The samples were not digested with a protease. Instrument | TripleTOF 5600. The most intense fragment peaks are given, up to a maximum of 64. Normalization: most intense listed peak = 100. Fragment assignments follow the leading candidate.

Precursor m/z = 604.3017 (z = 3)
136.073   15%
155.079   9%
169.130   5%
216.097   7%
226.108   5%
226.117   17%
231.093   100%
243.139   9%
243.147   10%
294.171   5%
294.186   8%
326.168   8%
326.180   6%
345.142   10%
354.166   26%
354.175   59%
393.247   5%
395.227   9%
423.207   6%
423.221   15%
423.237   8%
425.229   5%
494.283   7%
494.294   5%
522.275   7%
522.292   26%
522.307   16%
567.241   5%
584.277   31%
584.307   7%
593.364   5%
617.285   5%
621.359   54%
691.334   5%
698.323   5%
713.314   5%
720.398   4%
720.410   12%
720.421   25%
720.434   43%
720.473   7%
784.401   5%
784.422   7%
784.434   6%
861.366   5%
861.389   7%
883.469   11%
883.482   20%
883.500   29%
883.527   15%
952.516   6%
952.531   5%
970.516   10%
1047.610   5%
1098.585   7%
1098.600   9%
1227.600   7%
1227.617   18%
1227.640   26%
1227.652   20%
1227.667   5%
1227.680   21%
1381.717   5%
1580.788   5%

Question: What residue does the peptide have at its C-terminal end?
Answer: Aspartate (D).

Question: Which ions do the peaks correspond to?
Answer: y2 (231.09), y6 (584.28), y7 (713.31), b3 (294.19), b4 (393.25), b5 (522.29), b6 (621.36), b7 (720.43), b8 (883.50), b9 (970.52), b10 (1098.59), b11 (1227.62), b13 (1381.72), b15 (1580.79), y6-NH3 (567.24), b9-H2O (952.52), a2 (169.13), a5 (494.29), a6 (593.36), PG internal (155.08), SQ internal (216.10), QP internal (226.12), PVE internal (326.17), SQE internal (345.14), PGAQ internal (354.18), PPVE internal (423.22), immonium Y (136.07)

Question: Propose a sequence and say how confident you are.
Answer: VPPVEVVYSQEPGAQPD, 99%